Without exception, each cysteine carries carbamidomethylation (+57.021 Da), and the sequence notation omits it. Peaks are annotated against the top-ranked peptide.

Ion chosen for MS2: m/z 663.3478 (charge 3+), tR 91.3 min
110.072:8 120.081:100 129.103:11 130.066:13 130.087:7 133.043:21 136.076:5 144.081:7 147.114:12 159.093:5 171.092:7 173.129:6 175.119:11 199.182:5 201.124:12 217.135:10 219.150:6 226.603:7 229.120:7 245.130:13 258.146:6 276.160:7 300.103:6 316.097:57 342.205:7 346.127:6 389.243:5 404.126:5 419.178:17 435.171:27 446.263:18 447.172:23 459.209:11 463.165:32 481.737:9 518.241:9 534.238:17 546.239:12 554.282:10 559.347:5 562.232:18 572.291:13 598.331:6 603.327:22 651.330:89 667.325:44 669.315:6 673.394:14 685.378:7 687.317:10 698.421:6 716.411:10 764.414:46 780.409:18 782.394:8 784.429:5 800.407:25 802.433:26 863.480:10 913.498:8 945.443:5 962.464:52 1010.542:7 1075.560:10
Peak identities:
| m/z | ion |
|---|---|
| 147.114 | y1 |
| 276.160 | y2 |
| 389.243 | y3 |
| 446.263 | y4 |
| 559.347 | y5 |
| 673.394 | y6 |
| 802.433 | y7 |
| 962.464 | y8 |
| 481.737 | y8^2 |
| 1075.560 | y9 |
| 201.124 | b2 |
| 459.209 | b4 |
| 572.291 | b5 |
| 685.378 | b6 |
| 800.407 | b7 |
| 913.498 | b8 |
| 129.103 | y1-H2O |
| 130.087 | y1-NH3 |
| 258.146 | y2-H2O |
| 130.066 | y2-NH3^2 |
| 784.429 | y7-H2O |
| 945.443 | y8-NH3 |
| 554.282 | b5-H2O |
| 782.394 | b7-H2O |
| 173.129 | a2 |
| 342.205 | internal LLD |
| 346.127 | internal SEE |
| 404.126 | internal CEN |
| 133.043 | imm. C(cam) |
Rank 1: LSEELLDLLCENLGLEK
Reliability: almost certain, 99%
Alternative assignments: none close
Mods: only the fixed ones
Monoisotopic mass: 1987.0184 Da
Precursor error: +1.6 ppm
Share of listed intensity explained: 34%
Cleavages seen: 14 of 16
Protein: 1-aminocyclopropane-1-carboxylate oxidase 4 (ACO4, Q06588)
Residues: 124-140
Taxon: Arabidopsis thaliana
Measured neutral mass: 1987.022 Da
Residues whose order the peaks leave open: L1-S2

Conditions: Taxonomy: Arabidopsis thaliana. Recorded for this sample: strain: Col-0; genotype: wild type; treatment: 15N metabolic labelling. The proteins underwent trypsin digestion. Spectra from Orbitrap Exploris 240, fragmentation method HCD.